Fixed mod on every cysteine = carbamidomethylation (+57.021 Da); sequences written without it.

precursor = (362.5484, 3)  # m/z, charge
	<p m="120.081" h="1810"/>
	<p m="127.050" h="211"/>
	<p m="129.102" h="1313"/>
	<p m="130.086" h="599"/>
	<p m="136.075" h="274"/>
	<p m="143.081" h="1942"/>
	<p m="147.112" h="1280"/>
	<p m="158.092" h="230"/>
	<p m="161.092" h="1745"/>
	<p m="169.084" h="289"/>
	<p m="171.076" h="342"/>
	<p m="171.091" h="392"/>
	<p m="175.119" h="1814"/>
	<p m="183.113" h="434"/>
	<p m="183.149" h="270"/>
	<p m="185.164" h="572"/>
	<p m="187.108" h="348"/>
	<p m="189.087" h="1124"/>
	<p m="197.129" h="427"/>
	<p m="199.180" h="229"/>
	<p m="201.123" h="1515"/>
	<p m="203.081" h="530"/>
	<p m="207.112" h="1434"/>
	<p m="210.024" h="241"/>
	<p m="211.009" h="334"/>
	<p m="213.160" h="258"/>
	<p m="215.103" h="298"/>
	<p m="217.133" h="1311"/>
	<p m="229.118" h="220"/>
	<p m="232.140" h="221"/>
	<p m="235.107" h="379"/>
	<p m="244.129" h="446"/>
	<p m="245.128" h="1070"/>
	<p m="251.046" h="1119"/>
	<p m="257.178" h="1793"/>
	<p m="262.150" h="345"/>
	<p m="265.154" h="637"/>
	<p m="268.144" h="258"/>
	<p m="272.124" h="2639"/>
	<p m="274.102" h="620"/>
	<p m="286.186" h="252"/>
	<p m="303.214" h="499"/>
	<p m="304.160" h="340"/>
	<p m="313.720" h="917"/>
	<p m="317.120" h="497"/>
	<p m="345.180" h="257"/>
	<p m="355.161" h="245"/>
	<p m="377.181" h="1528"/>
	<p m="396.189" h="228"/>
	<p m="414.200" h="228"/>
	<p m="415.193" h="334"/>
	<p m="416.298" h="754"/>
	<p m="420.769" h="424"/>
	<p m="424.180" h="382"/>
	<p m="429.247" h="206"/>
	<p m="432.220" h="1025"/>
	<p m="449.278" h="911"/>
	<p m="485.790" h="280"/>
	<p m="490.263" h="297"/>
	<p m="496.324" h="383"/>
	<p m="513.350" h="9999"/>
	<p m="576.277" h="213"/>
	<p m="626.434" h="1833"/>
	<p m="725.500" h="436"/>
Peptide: STGDVLPIKR
Confidence: 99%
Modifications: none; Cleavages seen: 8 of 9; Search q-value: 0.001; Precursor neutral mass: 1084.623 Da; Residues the ladder does not order: S1-T2
Ion assignments: y1-NH3 158.092, a2 161.092, b2-H2O 171.076, y1 175.119, internal VL-CO 185.164, internal DV-CO 187.108, b2 189.087, internal VL 213.160, internal DV 215.103, y4^2 257.178, internal GDV 272.124, internal TGD 274.102, y2-NH3 286.186, y2 303.214, y5^2 313.720, y3 416.298, y7^2 420.769, y8^2 449.278, y4-NH3 496.324, y4 513.350, y5 626.434, y6 725.500

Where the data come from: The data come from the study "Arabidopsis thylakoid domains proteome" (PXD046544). Sample species: Arabidopsis thaliana. Recorded for this sample: strain: Col-0; genotype: wild type; material: thylakoid grana fraction. The proteins were cleaved with trypsin. Mass spectrometer Q Exactive, fragmentation HCD.